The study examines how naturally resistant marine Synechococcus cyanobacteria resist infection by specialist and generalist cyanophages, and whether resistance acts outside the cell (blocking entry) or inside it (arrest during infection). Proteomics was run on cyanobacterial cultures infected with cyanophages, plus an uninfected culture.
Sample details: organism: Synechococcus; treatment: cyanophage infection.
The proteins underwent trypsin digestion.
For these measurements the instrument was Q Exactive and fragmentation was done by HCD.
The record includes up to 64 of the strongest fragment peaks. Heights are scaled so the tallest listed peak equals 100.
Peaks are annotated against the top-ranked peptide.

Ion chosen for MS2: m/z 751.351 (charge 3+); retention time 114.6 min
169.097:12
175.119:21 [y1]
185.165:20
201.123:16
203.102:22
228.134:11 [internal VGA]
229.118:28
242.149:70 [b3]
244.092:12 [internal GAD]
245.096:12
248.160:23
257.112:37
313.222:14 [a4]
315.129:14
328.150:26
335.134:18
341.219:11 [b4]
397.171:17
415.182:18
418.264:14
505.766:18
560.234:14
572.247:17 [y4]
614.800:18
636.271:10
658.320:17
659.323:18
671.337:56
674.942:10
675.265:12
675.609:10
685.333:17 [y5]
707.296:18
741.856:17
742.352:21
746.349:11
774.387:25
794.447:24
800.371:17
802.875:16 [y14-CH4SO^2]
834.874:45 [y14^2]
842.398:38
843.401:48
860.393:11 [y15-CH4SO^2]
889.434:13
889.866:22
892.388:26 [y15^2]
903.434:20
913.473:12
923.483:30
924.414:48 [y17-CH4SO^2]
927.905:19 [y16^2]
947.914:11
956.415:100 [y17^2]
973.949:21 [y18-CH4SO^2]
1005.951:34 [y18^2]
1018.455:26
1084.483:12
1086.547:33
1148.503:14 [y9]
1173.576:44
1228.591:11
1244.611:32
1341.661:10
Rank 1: AGIVGADGPTHQGQYDISYM(+15.99)R
Probability correct: 99%
Mods: oxidation on M20
Formula: C96H146N28O33S
Calculated monoisotopic mass: 2251.0328 Da
Matched intensity: 34%
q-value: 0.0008
Observed mass: 2251.031 Da
Order not shown by the fragments: A1-I3, G8-Q12, G13-D16, S18-M20